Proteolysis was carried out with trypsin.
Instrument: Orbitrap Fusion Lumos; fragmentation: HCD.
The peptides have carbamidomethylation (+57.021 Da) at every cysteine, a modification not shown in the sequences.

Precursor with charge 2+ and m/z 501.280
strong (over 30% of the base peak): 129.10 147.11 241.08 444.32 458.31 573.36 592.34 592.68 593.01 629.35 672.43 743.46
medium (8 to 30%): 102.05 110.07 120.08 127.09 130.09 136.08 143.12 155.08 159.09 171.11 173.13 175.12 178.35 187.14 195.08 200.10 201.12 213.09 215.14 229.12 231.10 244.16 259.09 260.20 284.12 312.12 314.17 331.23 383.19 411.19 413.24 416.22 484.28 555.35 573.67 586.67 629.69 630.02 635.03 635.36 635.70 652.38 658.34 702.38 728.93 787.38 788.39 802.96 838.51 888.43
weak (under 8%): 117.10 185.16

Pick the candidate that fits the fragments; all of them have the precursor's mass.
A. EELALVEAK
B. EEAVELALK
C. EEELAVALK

EEAVELALK, option B. How many b and y ions match? 3 for A, 8 for B and 5 for C.

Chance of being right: 0.99
Matched peaks: 102.05 (a1+), 129.10 (y1-H2O+), 130.09 (y1-NH3+), 147.11 (y1+), 231.10 (a2+), 241.08 (b2-H2O+), 259.09 (b2+), 260.20 (y2+), 312.12 (b3-H2O+), 314.17 (ELA internal), 331.23 (y3+), 411.19 (b4-H2O+), 413.24 (AVEL internal), 444.32 (y4+), 555.35 (y5-H2O+), 573.36 (y5+), 672.43 (y6+), 743.46 (y7+)